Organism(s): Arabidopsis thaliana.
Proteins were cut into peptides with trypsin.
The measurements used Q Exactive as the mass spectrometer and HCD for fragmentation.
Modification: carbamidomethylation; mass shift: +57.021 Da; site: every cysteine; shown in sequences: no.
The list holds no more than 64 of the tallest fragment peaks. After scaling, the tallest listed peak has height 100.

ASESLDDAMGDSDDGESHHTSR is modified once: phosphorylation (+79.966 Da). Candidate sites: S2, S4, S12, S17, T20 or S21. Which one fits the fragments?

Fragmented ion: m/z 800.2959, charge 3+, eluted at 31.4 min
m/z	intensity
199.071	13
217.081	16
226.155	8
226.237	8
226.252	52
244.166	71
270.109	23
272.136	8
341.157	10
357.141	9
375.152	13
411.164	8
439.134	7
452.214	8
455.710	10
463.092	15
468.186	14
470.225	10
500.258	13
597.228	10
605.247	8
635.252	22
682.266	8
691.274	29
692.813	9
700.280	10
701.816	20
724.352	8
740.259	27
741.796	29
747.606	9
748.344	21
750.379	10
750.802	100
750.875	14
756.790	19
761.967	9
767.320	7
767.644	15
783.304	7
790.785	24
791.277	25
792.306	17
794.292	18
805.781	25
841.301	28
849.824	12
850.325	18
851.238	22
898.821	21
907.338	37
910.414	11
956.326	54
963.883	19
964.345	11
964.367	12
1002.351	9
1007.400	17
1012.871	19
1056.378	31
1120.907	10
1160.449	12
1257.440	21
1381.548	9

ASESLDDAMGDS[Phospho]DDGESHHTSR, with S12 as the site. Fits S12, not S17: y8++ at 455.710, y6 at 724.352 and y8 at 910.414. Placement on S12 fits y13++ at 740.259, y15++ at 841.301 and y17++ at 956.326; placement on S4 does not. With the modification on S12 there is a fit to y8++ at 455.710, y4 at 500.258 and y8 at 910.414; with it on T20 there is not.

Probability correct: 99%
Labelled peaks: 500.258 [y4], 724.352 [y6], 910.414 [y8], 455.710 [y8++], 740.259 [y13++], 805.781 [y14++], 841.301 [y15++], 898.821 [y16++], 956.326 [y17++], 1012.871 [y18++], 1056.378 [y19++], 1120.907 [y20++], 747.606 [y20+++], 375.152 [b4], 605.247 [y11-H3PO4++], 1381.548 [y13-H3PO4], 691.274 [y13-H3PO4++], 756.790 [y14-H3PO4++], 792.306 [y15-H3PO4++], 849.824 [y16-H3PO4++], 907.338 [y17-H3PO4++], 963.883 [y18-H3PO4++], 1007.400 [y19-H3PO4++], 270.109 [b3-H2O], 357.141 [b4-H2O], 470.225 [b5-H2O], 700.280 [b7-H2O], 767.644 [p-H3PO4+++], 794.292 [p-H2O+++], 199.071 [int SE-H2O], 217.081 [int SE], 411.164 [int GESH], 850.325 [y16-H3PO4++ M+1]